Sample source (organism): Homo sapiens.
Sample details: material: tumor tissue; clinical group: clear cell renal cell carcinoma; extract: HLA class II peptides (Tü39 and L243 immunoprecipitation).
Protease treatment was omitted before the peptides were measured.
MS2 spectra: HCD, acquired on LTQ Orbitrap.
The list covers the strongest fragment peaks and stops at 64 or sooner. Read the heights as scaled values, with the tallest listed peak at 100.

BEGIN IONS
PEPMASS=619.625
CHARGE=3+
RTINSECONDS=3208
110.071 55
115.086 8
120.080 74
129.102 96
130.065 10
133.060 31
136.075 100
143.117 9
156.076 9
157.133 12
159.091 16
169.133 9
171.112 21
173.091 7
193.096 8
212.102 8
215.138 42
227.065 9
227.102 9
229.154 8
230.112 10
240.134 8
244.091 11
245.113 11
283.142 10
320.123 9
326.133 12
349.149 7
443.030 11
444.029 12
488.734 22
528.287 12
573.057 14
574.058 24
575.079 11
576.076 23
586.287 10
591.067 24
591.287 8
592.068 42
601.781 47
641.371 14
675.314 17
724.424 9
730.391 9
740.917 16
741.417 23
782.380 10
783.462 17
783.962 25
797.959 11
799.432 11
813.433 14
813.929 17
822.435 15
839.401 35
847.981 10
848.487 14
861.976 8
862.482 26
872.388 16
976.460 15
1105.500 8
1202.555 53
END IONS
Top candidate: IGSSYFPEHGYFRAPE (99%)
Modified residues: none
Molecular formula: C87H117N21O25
Calculated mass: 1855.8529 Da
Bonds covered: 9 of 15
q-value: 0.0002
Observed mass: 1855.853 Da
Order not shown by the fragments: S3-Y5, Y11-A14, P15-E16
Interpreted peaks: imm. H at 110.071 | imm. F at 120.080 | imm. Y at 136.075 | a2 at 143.117 | b2 at 171.112 | y2-H2O at 227.102 | b3-H2O at 240.134 | y2 at 245.113 | y8^2 at 488.734 | y10^2 at 601.781 | y11^2 at 675.314 | y6 at 782.380 | y7 at 839.401 | y15^2 at 872.388 | y8 at 976.460 | y9 at 1105.500 | y10 at 1202.555